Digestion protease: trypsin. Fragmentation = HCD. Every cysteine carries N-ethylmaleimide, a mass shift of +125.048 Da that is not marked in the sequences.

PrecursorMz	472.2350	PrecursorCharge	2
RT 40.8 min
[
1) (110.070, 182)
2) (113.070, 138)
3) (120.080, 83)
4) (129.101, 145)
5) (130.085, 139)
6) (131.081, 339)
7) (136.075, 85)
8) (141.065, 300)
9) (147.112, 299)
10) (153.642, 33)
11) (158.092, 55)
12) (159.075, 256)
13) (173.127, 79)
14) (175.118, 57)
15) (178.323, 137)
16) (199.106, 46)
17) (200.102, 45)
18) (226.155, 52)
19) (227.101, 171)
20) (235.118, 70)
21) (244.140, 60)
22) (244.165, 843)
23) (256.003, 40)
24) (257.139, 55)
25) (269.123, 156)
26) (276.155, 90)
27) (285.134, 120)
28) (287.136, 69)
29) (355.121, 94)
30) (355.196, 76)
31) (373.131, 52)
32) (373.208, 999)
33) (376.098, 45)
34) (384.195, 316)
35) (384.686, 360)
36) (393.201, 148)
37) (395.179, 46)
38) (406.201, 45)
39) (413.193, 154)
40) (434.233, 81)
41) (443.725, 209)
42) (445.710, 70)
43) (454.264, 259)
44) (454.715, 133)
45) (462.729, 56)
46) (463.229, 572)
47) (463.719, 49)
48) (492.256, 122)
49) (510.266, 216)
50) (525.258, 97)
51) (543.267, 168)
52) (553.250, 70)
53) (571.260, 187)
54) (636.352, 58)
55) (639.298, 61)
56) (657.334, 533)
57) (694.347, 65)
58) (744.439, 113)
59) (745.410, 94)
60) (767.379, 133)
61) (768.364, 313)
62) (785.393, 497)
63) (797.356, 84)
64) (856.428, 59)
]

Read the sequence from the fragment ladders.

Precursor at m/z 472.2350 and 2+, hence neutral mass 942.455 Da.

Beginning at water plus a proton (19.018), read the y ions from the C-terminus:
y1 147.112: +128.094 = K
y2 276.155: +129.043 = E
y3 373.208: +97.053 = P
y4 510.266: +137.058 = H
y5 657.334: +147.068 = F
y6 785.393: +128.059 = Q
How far from the last y ion to MH+? 158.07 = possibly A + S, or G + T

b ions: N-terminus first, starting mass one proton (1.007):
b2 159.075: +158.068 = possibly A + S, or G + T
b3 287.136: +128.061 = Q
b5 571.260: +284.124 = possibly F + H
b7 797.356: +226.096 = possibly E + P
Delta mass, final b ion to full peptide (MH+ minus water): 128.10 = K

These singly charged ions give only part of the sequence: <gap 158.068>QFHPEK.

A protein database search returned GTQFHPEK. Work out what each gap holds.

158.068 = GT (calculated 158.069)
Calculated mass 942.456 Da; observed 942.455 Da.

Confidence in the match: confident
Ion assignments:
ion	m/z
Imm-H	110.070
Imm-F	120.080
y1-18	129.101
y1-17	130.085
a2	131.081
b2-18	141.065
y1	147.112
b2	159.075
internal PE-28	199.106
internal PE	227.101
internal HP	235.118
internal FH-28	257.139
b3-18	269.123
y2	276.155
internal FH	285.134
b3	287.136
y3-18	355.196
y3	373.208
y6-18(2+)	384.195
y6-17(2+)	384.686
y6(2+)	393.201
internal QFH	413.193
y7(2+)	443.725
precursor-18(2+)	463.229
precursor-17(2+)	463.719
y4-18	492.256
y4	510.266
a5	543.267
b5-18	553.250
b5	571.260
y5	657.334
y6-18	767.379
y6-17	768.364
y6	785.393
b7	797.356